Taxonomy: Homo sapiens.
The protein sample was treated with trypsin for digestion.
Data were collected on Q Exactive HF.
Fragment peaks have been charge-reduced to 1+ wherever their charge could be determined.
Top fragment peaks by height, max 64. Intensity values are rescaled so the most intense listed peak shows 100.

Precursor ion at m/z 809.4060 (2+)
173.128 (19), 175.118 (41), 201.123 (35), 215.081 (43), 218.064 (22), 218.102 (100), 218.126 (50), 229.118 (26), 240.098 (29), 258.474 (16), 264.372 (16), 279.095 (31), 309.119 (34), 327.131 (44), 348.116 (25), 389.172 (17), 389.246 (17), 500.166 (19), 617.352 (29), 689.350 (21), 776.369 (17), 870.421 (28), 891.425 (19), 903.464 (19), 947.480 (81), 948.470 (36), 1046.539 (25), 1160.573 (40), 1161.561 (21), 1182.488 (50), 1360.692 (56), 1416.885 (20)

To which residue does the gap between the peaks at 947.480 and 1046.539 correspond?
The spacing comes out at 99.059. That corresponds to valine (V), residue mass 99.068.

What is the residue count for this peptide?
Residues: 14.

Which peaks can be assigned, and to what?
175.12 y1, 389.25 y3, 617.35 y5, 947.48 y8, 1046.54 y9, 1160.57 y10, 1360.69 y12, 240.10 b2-18, 327.13 b3-18

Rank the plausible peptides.
EQSLNVSQDLDTIR
Conf.: almost certain, 99%
Alternatives: -

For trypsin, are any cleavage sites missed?
Missed sites: 0.